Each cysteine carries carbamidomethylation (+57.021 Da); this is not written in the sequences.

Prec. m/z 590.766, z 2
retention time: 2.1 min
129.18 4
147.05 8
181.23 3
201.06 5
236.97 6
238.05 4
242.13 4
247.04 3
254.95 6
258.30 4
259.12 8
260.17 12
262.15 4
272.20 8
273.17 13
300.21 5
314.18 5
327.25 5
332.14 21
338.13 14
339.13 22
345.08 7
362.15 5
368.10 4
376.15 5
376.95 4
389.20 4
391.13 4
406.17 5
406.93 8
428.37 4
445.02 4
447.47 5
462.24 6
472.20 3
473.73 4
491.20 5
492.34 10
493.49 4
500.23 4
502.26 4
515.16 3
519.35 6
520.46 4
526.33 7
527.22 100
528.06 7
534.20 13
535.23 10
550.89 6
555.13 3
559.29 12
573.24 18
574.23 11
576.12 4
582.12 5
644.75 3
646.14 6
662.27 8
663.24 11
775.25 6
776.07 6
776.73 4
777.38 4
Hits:
  SGNM(ox)IQSANDK | confident, 99%
Mods: oxidation on M4
Elemental formula: C45H77N15O20S
Monoisotopic mass: 1179.5190 Da
Intensity explained: 16%
Cleavages seen: 7 of 10
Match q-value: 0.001
Protein: CLIP-associating protein 1 (CLASP1, Q7Z460)
Species: Homo sapiens
Measured neutral mass: 1179.517 Da
Peak annotations: 147.05 (y1), 242.13 (b3-NH3), 259.12 (b3), 262.15 (y2), 332.14 (y6++), 376.15 (y3), 406.17 (b4), 491.20 (a5), 502.26 (b5-NH3), 534.20 (y5), 662.27 (y6)

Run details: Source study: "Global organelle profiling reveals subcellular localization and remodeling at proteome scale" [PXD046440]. Species in the dataset: Homo sapiens and Human coronavirus OC43. The sample: strain: HEK293; material: cells. Digestion of the proteins employed trypsin. Instrument and fragmentation method: Orbitrap Fusion Lumos, HCD. MS2 resolution: low (0.5 m/z tolerance).